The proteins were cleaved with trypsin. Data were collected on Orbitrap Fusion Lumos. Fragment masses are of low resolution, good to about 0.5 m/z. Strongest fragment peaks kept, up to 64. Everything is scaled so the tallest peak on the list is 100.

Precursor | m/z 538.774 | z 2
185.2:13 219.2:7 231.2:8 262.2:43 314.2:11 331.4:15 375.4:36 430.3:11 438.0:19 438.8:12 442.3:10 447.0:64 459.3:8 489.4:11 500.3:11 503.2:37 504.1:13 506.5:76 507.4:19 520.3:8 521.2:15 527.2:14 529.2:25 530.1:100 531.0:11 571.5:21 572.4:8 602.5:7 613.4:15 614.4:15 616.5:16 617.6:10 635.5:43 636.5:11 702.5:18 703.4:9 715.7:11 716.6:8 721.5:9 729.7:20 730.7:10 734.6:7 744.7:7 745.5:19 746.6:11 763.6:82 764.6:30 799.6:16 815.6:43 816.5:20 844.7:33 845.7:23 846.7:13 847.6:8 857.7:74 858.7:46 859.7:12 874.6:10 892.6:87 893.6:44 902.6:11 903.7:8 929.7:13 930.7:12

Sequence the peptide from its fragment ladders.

The precursor at m/z 538.774, charge 2+, has a neutral mass of 1075.533 Da.

In the y series, reading runs from the C-terminus and begins at water plus a proton (19.018):
y2 262.2: +243.2 = a gap that could be D + K/Q, or E + N, or G + W, or R + S
y3 375.4: +113.2 = L/I
y4 506.5: +131.1 = M
y5 635.5: +129.0 = E
y6 763.6: +128.1 = K/Q
y7 892.6: +129.0 = E
Delta (MH+ - last y): 183.9 = a gap that could be A + L/I, or P + S

In the b series, reading runs from the N-terminus and begins at a proton (1.007):
b2 185.2: +184.2 = a gap that could be A + L/I, or P + S
b3 314.2: +129.0 = E
b4 442.3: +128.1 = K/Q
b5 571.5: +129.2 = E
b6 702.5: +131.0 = M
b7 815.6: +113.1 = L/I
b8 902.6: +87.0 = S
MH+ - H2O - last b ion: 155.9 = R

Result: [184.2 Da]E(K/Q)EMLSR, incomplete where a mass is shown. L is written for L/I.

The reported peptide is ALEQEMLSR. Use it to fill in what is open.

AL accounts for the 184.2 gap (calc. 184.121).
Peptide mass: 1075.533 Da (calculated).

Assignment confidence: confident
Ions assigned: 185.2 (b2); 262.2 (y2); 314.2 (b3); 375.4 (y3); 442.3 (b4); 447.0 (y7^2); 489.4 (y4-17); 506.5 (y4); 507.4 (y4 iso1); 530.1 (p-18^2); 571.5 (b5); 572.4 (b5 iso1); 635.5 (y5); 636.5 (y5 iso1); 702.5 (b6); 703.4 (b6 iso1); 745.5 (y6-18); 746.6 (y6-18 iso1); 763.6 (y6); 764.6 (y6 iso1); 815.6 (b7); 816.5 (b7 iso1); 874.6 (y7-18 or a8); 892.6 (y7); 893.6 (y7 iso1); 902.6 (b8); 903.7 (b8 iso1)